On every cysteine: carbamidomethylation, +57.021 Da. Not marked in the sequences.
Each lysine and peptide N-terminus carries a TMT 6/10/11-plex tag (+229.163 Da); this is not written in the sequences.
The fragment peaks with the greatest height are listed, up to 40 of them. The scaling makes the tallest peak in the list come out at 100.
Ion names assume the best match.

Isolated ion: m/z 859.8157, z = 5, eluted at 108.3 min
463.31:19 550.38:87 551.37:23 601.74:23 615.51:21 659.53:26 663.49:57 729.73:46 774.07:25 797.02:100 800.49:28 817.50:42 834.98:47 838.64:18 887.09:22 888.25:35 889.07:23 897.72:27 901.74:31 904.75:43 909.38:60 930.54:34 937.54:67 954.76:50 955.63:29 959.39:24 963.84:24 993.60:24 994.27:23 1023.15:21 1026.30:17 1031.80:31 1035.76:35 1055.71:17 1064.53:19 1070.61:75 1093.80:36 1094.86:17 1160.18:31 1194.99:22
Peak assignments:
463.31  y2 +SK
550.38  y3 +S
663.49  y4 +L
800.49  y5 +H
901.74  y6 +T
659.53  y9^2 +DDW
774.07  y12^2 +GGD
817.50  y13^2 +S
897.72  y14^2 +C
1055.71  y17^2 +SDN
1023.15  y25^3
615.51  b7^2
963.84  b13^2
1093.80  b15^2 +ME
1194.99  b17^2 +SD
797.02  b17^3
888.25  b19^3 +NC
993.60  b23^3
834.98  b18^3 or b11^2
1070.61  b25^3 or y7-17
551.37  y3 isotope
Suggested sequence: KIALESEGRPEEQMESDNCSGGDDDWTHLSSK [0.99]
Elemental formula: C170[13C]12H287N46[15N]3O66S2 | Monoisotopic mass: 4294.0363 Da | Share of listed intensity explained: 56% | Cleavages seen: 13 of 31 | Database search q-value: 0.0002 | Source protein: Sequestosome-1 (SQSTM1, Q13501) | Measured neutral mass: 4294.042 Da | Residues whose order the peaks leave open: K1-E7, G8-Q13, M14-E15, S16-D17, G21-D23, D24-W26, S31-K32

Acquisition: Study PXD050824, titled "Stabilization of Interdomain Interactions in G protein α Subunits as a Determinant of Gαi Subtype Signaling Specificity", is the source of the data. In terms of species, the sample is from Homo sapiens. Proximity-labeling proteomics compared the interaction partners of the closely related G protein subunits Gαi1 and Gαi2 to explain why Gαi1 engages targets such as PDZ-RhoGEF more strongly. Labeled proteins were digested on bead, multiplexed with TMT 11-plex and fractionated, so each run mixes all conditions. The enzyme used for digestion was trypsin. Tandem mass spectra were obtained on Orbitrap Fusion by means of CID fragmentation. Fragment m/z values are accurate only to about 0.5.